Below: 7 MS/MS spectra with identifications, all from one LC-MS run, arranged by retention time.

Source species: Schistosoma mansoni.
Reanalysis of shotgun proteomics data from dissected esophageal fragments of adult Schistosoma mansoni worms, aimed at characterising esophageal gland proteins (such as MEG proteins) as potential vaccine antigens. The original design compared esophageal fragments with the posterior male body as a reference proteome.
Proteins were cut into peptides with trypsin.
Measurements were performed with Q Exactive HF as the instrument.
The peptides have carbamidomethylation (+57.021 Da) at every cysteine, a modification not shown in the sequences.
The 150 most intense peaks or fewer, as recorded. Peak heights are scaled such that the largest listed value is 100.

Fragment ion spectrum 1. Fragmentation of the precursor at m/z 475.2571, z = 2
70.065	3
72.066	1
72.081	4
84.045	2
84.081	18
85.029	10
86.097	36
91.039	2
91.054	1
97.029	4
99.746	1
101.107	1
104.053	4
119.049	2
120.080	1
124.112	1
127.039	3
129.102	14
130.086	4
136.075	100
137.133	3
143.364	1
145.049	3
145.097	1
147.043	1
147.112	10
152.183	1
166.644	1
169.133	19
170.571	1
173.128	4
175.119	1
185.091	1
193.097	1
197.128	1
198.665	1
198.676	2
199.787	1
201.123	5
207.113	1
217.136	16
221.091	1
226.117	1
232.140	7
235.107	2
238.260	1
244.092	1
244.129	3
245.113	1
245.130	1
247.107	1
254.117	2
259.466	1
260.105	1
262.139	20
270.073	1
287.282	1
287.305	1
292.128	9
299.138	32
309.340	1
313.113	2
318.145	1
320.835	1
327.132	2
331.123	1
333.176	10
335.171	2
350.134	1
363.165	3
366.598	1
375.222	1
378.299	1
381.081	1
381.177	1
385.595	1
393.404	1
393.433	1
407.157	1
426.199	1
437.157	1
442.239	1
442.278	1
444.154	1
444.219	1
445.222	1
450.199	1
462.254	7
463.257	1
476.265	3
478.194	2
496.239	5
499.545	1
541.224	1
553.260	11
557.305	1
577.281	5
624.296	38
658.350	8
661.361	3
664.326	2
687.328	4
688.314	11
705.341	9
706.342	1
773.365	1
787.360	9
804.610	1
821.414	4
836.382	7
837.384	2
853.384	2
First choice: KYTLPDGR
Estimated confidence: 99%
Mass error: -3.4 ppm; Share of listed intensity explained: 33%; Bonds covered: 6 of 7; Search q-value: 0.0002; Stretches of unproven order: P5-D6
Assigned peaks:
| m/z | ion |
|---|---|
| 70.065 | Imm-P |
| 84.081 | Imm-K-NH3 |
| 86.097 | Imm-L/I |
| 101.107 | a1 |
| 136.075 | Imm-Y |
| 175.119 | y1 |
| 232.140 | y2 |
| 444.219 | y4 |
| 445.222 | y4 isotope |
| 557.305 | y5 |
| 658.350 | y6 |
| 821.414 | y7 |
Likely co-fragmented peptide: IMQDSIDK/2 at m/z 475.24, with y1 147.112, b2 245.130, y2 262.139, y3 375.222, y4 462.254, y5 577.281, y6 705.341, y7 836.382

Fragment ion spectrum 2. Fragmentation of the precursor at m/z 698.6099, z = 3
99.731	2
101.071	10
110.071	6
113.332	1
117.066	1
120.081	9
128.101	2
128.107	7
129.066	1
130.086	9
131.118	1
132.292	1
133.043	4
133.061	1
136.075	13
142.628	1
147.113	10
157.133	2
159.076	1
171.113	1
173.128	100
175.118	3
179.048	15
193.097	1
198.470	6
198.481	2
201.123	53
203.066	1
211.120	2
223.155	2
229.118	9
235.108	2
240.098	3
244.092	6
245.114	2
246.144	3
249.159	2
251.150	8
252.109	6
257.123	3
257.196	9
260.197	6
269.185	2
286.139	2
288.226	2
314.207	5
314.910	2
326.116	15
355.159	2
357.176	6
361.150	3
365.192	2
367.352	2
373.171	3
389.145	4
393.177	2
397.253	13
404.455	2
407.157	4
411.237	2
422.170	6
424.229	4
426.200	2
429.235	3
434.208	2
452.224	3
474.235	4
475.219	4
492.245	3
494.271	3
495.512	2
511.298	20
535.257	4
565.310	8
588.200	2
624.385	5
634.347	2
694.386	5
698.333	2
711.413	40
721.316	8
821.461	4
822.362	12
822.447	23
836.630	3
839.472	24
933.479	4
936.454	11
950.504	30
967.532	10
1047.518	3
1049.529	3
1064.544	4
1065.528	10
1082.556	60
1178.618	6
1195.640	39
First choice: SGTGSCICNDGYTGELCDK
Estimated confidence: 90%
Mass error: -2.7 ppm; Share of listed intensity explained: 9%; Bonds covered: 5 of 18; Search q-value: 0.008; Stretches of unproven order: S1-Y12, G14-E15, C17-D18
Assigned peaks:
| m/z | ion |
|---|---|
| 117.066 | a2 |
| 130.086 | y1-NH3 |
| 133.043 | Imm-C(cam) |
| 136.075 | Imm-Y |
| 147.113 | y1 |
| 245.114 | y2-NH3 |
| 422.170 | y3 |
| 535.257 | y4 |
| 721.316 | y6 |
| 822.362 | y7 |
Likely co-fragmented peptide: SILDQQSINHLK/2 at m/z 698.38, with b2 201.123, y2 260.197, b3 314.207, y3 397.253, b4 429.235, y4 511.298, y5 624.385, y6 711.413, y7 839.472, y8 967.532, y9 1082.556, y10 1195.640

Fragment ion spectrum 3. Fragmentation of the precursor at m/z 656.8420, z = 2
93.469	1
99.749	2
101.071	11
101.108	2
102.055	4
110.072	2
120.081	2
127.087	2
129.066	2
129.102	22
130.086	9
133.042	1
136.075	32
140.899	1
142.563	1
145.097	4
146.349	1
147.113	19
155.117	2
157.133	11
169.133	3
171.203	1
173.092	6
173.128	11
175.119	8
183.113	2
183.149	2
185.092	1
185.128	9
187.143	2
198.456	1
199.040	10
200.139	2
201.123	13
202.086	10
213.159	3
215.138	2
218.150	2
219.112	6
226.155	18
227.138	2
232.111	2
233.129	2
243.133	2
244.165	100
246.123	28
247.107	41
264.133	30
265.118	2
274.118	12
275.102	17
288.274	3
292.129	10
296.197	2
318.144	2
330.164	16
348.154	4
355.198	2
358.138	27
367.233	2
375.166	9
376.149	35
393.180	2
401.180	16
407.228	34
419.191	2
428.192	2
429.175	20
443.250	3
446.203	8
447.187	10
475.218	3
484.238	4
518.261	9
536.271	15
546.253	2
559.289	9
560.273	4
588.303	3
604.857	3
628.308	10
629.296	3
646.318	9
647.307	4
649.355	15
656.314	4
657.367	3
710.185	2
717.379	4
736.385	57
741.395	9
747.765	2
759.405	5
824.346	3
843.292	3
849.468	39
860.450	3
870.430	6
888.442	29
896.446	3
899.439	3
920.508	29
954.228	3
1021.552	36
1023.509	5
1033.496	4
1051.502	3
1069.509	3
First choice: QYTALSIEYPK
Estimated confidence: 99%
Mass error: -1.2 ppm; Share of listed intensity explained: 74%; Bonds covered: 9 of 10; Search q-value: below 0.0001; Stretches of unproven order: Q1-Y2
Assigned peaks:
| m/z | ion |
|---|---|
| 101.071 | a1 |
| 101.108 | Imm-K |
| 102.055 | Imm-E |
| 129.102 | y1-H2O |
| 130.086 | y1-NH3 |
| 136.075 | Imm-Y |
| 145.097 | int. TA-CO |
| 147.113 | y1 |
| 157.133 | int. AL-CO |
| 173.092 | int. TA |
| 173.128 | int. LS-CO |
| 183.113 | int. LS-H2O |
| 185.128 | int. AL |
| 201.123 | int. LS |
| 215.138 | int. IE-CO |
| 226.155 | y2-H2O |
| 227.138 | y2-NH3 |
| 243.133 | int. IE |
| 244.165 | y2 |
| 247.107 | int. YT-H2O |
| 264.133 | a2 |
| 265.118 | int. YT |
| 274.118 | b2-H2O |
| 275.102 | b2-NH3 |
| 292.129 | b2 |
| 330.164 | int. SIE |
| 375.166 | b3-H2O |
| 376.149 | b3-NH3 |
| 393.180 | b3 |
| 407.228 | y3 |
| 443.250 | int. LSIE |
| 446.203 | b4-H2O |
| 447.187 | b4-NH3 |
| 518.261 | y4-H2O |
| 536.271 | y4 |
| 559.289 | b5-H2O |
| 560.273 | b5-NH3 |
| 646.318 | b6-H2O |
| 647.307 | b6-NH3 |
| 649.355 | y5 |
| 736.385 | y6 |
| 759.405 | b7-H2O |
| 849.468 | y7 |
| 888.442 | b8-H2O |
| 920.508 | y8 |
| 1021.552 | y9 |
| 1051.502 | b9-H2O |
| 1069.509 | b9 |

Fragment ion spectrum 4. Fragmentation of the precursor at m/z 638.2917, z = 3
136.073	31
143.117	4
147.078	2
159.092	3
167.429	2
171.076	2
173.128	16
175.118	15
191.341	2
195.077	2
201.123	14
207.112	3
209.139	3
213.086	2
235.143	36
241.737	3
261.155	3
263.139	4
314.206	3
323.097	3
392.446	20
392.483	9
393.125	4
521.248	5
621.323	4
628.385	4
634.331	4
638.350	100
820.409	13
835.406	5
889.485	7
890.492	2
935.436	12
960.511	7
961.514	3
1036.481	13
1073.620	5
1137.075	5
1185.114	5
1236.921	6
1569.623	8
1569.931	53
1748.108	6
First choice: YVFTDGGHTDWISCVR
Estimated confidence: 90%
Mass error: -2.1 ppm; Share of listed intensity explained: 30%; Bonds covered: 7 of 15; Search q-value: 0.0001; Stretches of unproven order: Y1-V2, F3-H8, S13-V15
Assigned peaks:
| m/z | ion |
|---|---|
| 136.073 | Imm-Y |
| 159.092 | Imm-W |
| 175.118 | y1 |
| 235.143 | a2 |
| 263.139 | b2 |
| 521.248 | y4 |
| 634.331 | y5 |
| 820.409 | y6 |
| 935.436 | y7 |
| 1036.481 | y8 |

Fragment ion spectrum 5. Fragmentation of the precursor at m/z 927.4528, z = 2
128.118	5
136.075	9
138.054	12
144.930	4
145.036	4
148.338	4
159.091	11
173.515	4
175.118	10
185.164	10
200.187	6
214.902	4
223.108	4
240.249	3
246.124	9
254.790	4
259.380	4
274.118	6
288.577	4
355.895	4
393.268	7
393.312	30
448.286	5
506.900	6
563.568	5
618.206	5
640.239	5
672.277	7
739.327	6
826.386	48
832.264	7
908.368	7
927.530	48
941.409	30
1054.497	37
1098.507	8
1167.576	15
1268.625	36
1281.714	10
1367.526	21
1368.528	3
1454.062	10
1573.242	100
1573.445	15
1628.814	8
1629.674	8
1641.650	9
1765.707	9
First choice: TNGAEITLLDGATCVYR
Estimated confidence: 90%
Mass error: -4.2 ppm; Share of listed intensity explained: 29%; Bonds covered: 6 of 16; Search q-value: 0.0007; Stretches of unproven order: T1-I6, G11-Y16
Assigned peaks:
| m/z | ion |
|---|---|
| 136.075 | Imm-Y |
| 175.118 | y1 |
| 826.386 | y7 |
| 941.409 | y8 |
| 1054.497 | y9 |
| 1167.576 | y10 |
| 1268.625 | y11 |

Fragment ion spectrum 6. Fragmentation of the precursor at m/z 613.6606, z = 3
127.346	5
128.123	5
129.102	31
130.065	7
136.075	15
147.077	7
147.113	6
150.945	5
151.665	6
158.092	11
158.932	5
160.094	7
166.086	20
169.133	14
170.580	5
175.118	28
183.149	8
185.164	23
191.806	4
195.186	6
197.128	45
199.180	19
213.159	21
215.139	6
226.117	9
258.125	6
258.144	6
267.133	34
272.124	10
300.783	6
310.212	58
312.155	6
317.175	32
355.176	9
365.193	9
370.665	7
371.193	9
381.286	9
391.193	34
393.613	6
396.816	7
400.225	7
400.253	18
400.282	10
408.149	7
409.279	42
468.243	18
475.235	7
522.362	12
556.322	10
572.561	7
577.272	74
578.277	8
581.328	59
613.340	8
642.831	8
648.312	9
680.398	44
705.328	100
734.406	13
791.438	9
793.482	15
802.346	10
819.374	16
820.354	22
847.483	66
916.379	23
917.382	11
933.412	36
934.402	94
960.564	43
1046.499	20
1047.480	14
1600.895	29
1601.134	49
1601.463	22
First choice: VGDPVIVLLNNGAWSER
Estimated confidence: 99%
Mass error: -4.7 ppm; Share of listed intensity explained: 42%; Bonds covered: 12 of 16; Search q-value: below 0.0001; Stretches of unproven order: V1-D3, P4-V5, S15-E16
Assigned peaks:
| m/z | ion |
|---|---|
| 129.102 | a2 |
| 158.092 | y1-NH3 |
| 175.118 | y1 |
| 272.124 | b3 |
| 310.212 | int. PVI |
| 312.155 | int. DPV |
| 391.193 | y3 |
| 409.279 | int. PVIV |
| 468.243 | b5 |
| 522.362 | int. PVIVL |
| 577.272 | y4 |
| 578.277 | y4 isotope |
| 581.328 | b6 |
| 648.312 | y5 |
| 680.398 | b7 |
| 705.328 | y6 |
| 793.482 | b8 |
| 802.346 | y7-NH3 |
| 819.374 | y7 |
| 933.412 | y8 |
| 1046.499 | y9 |

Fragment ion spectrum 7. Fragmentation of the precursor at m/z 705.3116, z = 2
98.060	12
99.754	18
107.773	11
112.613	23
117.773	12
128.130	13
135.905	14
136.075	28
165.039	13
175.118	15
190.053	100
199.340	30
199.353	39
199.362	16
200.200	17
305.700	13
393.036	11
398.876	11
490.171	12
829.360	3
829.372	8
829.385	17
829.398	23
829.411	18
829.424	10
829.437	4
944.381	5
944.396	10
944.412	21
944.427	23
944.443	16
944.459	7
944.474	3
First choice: (ac)-M(ox)LYDFASWYR
Estimated confidence: 90%
Mass error: -2.5 ppm; Share of listed intensity explained: 33%; Bonds covered: 4 of 9; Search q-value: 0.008; Stretches of unproven order: L2-Y3, F5-Y9
Assigned peaks:
| m/z | ion |
|---|---|
| 136.075 | Imm-Y |
| 175.118 | y1 |
| 190.053 | b1 |
| 829.398 | y6 |
| 944.427 | y7 |